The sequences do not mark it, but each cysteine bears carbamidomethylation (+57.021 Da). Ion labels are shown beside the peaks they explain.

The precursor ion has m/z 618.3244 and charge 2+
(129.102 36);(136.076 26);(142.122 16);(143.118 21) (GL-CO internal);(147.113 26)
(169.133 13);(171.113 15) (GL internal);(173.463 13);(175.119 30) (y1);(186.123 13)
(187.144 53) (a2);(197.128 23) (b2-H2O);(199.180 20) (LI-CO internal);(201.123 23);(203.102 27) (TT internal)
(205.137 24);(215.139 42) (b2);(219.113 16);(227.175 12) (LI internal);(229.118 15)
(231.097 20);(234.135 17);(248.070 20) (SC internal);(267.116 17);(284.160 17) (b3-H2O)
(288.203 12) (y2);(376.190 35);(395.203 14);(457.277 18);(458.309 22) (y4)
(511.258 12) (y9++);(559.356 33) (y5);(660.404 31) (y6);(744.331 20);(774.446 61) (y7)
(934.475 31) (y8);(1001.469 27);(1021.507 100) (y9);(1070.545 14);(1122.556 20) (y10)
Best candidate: LTSCNTTGLIR
Confidence in the match: firm
Mods: only the fixed ones | Formula: C50H90N16O18S | Precursor mass error: +0.2 ppm | Matched intensity: 60% | Order not shown by the fragments: G8-L9

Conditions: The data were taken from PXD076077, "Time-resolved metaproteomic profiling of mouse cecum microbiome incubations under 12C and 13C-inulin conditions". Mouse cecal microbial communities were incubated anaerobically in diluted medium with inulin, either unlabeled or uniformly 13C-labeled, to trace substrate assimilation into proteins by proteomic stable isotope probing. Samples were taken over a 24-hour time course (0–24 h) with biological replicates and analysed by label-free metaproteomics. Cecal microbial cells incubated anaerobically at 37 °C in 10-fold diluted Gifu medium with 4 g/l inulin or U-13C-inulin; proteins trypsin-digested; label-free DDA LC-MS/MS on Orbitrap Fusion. Protein digestion was performed with trypsin. Instrument: Orbitrap Fusion, HCD.